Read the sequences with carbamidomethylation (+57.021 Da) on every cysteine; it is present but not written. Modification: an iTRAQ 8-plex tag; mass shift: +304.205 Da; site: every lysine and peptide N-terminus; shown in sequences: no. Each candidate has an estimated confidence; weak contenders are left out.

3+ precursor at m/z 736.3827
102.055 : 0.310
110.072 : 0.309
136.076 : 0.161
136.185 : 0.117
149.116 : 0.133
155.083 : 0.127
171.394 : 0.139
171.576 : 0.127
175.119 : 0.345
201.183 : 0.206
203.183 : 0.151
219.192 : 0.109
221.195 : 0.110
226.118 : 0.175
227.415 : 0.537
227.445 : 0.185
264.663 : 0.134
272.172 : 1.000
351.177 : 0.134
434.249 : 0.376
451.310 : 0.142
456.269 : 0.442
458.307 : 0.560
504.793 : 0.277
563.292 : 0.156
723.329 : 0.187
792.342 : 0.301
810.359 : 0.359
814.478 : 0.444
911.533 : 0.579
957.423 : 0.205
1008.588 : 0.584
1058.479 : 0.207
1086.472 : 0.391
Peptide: EECSFELPPGALDGLLR
Chance of being right: 99%
Modified residues: only the fixed ones
Formula: C90[13C]7H155N24[15N]O31S
Matched intensity: 62%
Cleavages seen: 11 of 16
Observed mass: 2206.126 Da
Stretches of unproven order: G10-D13, G14-L16
Ion assignments: y1 175.119; y4 458.307; y8 814.478; y9 911.533; y9^2 456.269; y10 1008.588; y10^2 504.793; b1 434.249; b2 563.292; b3 723.329; b4 810.359; b5 957.423; b6 1086.472; b4-H2O 792.342; a6 1058.479; PG internal 155.083; PGA internal 226.118; imm(E) 102.055

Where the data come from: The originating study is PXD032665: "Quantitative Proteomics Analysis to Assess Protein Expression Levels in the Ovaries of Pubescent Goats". Taxonomy: Capra hircus. Recorded for this sample: strain: Anhui white goat; material: ovary; itraq mix: prepubertal and pubertal ovaries. Proteins were digested with trypsin. Instrument used: Q Exactive HF.